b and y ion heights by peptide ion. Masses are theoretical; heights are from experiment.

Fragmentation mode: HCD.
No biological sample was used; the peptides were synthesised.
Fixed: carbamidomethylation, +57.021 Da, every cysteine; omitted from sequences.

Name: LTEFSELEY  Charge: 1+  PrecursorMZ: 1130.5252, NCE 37
182.081 125 y1
215.139 999 b2
311.124 25 y2
344.182 395 b3
491.250 81 b4
578.282 68 b5
707.325 44 b6

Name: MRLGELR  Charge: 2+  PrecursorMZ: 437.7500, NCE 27
175.119 250 y1
288.149 99 b2
288.203 999 y2
294.152 4 b5 2+
350.694 5 b6 2+
372.230 36 y6 2+
401.233 18 b3
417.246 22 y3
458.254 56 b4
474.267 126 y4
587.297 940 b5
700.381 193 b6

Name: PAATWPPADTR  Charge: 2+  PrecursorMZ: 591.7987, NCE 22
169.097 189 b2
175.119 20 y1
240.134 138 b3
276.167 192 y2
328.672 19 y6 2+
341.182 174 b4
507.754 103 y9 2+
527.261 366 b5
559.283 80 y5
656.336 999 y6
842.416 206 y7
907.431 115 b9
943.463 88 y8
1014.500 221 y9

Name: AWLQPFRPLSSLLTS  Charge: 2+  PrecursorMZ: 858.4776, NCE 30
106.050 9 y1
207.098 259 y2
258.124 999 b2
320.182 41 y3
371.208 322 b3
433.266 10 y4
450.248 8 b7 2+
499.266 97 b4
555.316 12 b9 2+
596.319 7 b5
598.832 14 b10 2+
642.348 54 b11 2+
698.890 34 b12 2+
755.432 13 b13 2+
805.956 24 b14 2+
817.467 19 y8
899.489 119 b7
973.568 25 y9
1109.625 39 b9
1120.636 11 y10
1196.657 36 b10
1217.689 530 y11
1283.690 73 b11
1345.747 65 y12
1396.774 148 b12
1458.832 38 y13
1509.858 83 b13